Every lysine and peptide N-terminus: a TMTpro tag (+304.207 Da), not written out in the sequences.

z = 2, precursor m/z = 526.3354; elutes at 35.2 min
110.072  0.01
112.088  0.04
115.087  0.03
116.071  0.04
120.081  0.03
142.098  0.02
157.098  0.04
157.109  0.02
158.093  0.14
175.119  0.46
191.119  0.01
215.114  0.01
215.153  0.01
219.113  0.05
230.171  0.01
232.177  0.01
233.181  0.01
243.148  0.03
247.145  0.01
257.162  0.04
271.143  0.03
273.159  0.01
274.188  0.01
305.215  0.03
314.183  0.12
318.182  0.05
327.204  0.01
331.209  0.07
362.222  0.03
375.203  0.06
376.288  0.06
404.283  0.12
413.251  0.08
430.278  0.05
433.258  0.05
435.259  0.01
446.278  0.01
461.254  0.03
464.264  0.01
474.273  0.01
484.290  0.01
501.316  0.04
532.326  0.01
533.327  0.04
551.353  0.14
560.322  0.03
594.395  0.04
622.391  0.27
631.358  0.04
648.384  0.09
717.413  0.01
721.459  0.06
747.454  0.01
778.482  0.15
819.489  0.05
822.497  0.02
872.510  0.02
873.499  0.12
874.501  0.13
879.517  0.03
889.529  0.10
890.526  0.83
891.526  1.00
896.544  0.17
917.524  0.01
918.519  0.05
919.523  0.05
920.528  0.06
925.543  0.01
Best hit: VFAVGVR
Probability: 99%
Elemental formula: C43[13C]7H83N11[15N]2O11
Matched intensity: 41%
Residues the ladder does not order: none
Peaks accounted for: 175.119 -> y1; 274.188 -> y2; 331.209 -> y3; 430.278 -> y4; 501.316 -> y5; 648.384 -> y6; 404.283 -> b1; 551.353 -> b2; 622.391 -> b3; 721.459 -> b4; 778.482 -> b5; 157.109 -> y1-H2O; 158.093 -> y1-NH3; 257.162 -> y2-NH3; 314.183 -> y3-NH3; 413.251 -> y4-NH3; 484.290 -> y5-NH3; 631.358 -> y6-NH3; 376.288 -> a1; 594.395 -> a3; 318.182 -> internal FAV; 327.204 -> internal AVGV; 375.203 -> internal FAVG; 112.088 -> Imm-R-NH3; 120.081 -> Imm-F; 305.215 -> whole tag

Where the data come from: The sample was prepared from Mus musculus. Sample details: run type: fraction series; material: white adipose tissue; fraction: basic pH reverse phase fraction 40. Peptides were produced with trypsin as the protease. The spectra come from Q Exactive HF, and fragmentation was by HCD.